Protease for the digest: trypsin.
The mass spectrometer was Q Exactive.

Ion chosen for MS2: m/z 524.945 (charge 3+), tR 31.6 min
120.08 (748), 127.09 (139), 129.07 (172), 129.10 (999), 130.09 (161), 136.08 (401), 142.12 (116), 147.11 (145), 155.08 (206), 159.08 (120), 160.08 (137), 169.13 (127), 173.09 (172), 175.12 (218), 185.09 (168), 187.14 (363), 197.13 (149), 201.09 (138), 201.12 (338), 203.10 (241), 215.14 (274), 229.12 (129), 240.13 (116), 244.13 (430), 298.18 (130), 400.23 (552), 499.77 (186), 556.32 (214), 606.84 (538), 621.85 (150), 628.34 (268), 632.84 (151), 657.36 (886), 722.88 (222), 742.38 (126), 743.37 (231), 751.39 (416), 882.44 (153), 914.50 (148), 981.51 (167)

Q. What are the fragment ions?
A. 127.09 (int(PG-CO)) | 129.07 (b2) | 155.08 (int(PG)) | 185.09 (int(TT-H2O)) | 187.14 (int(TI-CO)) | 197.13 (int(TI-H2O)) | 201.12 (int(DL-CO)) | 203.10 (int(TT)) | 215.14 (int(TI)) | 229.12 (int(DL)) | 244.13 (y3) | 400.23 (y4) | 499.77 (y9++) | 556.32 (y10++) | 606.84 (y11++) | 628.34 (y6) | 657.36 (y12++) | 722.88 (y13++) | 742.38 (b14++) | 743.37 (y7) | 751.39 (y14++) | 882.44 (y8-NH3) | 981.51 (y9-NH3)

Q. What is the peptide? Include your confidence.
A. AGMTTIVRDLDRPGA (confident, 99%)

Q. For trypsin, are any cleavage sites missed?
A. It contains 1, located after R8.

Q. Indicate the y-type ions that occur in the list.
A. y3, y4, y6, y7, y9, y10, y11, y12, y13 and y14.

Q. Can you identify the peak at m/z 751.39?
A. Identity of m/z 751.39: y14++ - the last 14 residues (GMTTIVRDLDRPGA), charge 2+.

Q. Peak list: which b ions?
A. b2 and b14.